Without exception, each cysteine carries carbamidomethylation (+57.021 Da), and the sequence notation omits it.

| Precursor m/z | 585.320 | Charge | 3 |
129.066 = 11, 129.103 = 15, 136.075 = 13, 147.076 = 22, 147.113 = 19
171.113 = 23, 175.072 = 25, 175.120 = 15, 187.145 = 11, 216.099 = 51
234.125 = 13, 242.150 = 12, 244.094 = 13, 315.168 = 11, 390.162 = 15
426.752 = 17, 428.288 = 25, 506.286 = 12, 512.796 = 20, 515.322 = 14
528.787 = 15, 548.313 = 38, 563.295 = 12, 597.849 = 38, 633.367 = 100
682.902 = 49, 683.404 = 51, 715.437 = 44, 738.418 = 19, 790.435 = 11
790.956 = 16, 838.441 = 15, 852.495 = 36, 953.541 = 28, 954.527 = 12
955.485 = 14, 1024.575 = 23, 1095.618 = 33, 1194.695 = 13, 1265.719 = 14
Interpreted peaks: 147.113 is y1 +K; 428.288 is y4 +PAL; 515.322 is y5 +S; 715.437 is y7 +SL; 852.495 is y8 +H; 426.752 is y8²⁺; 953.541 is y9 +T; 1024.575 is y10 +A; 512.796 is y10²⁺; 1095.618 is y11 +A; 548.313 is y11²⁺; 1194.695 is y12 +V; 597.849 is y12²⁺; 1265.719 is y13 +A; 633.367 is y13²⁺; 682.902 is y14²⁺ +V; 175.072 is b2 +SS; 390.162 is b4 +SQ; 129.103 is y1-H2O; 738.418 is y15-NH3²⁺; 244.094 is b3-H2O; 147.076 is a2; 171.113 is internal VA; 216.099 is internal SQ; 242.150 is internal AVA; 315.168 is internal SQV; 683.404 is y14²⁺ M+1
Match: SSSQVAVAATHSLSPALK [confident]
Modifications: none | Theoretical neutral mass: 1752.9370 Da | Explained intensity: 82% | Bonds covered: 12 of 17 | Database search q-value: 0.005 | Source protein: Probable voltage-dependent anion-selective channel (vdac-1, Q21752) | Residues: 239-256 | Order taken from the database: S3-Q4, S12-L13, P15-L17

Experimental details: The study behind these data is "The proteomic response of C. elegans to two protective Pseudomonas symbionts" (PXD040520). Organism of origin: Caenorhabditis elegans. Experimental condition: material: whole body; genotype: wild type; treatment: Escherichia coli OP50 (control); time: 12 h post L4 (young adult); medium: peptone-free medium plates. Peptides were produced with trypsin as the protease. Fragmentation by HCD; spectra measured on Orbitrap Fusion Lumos.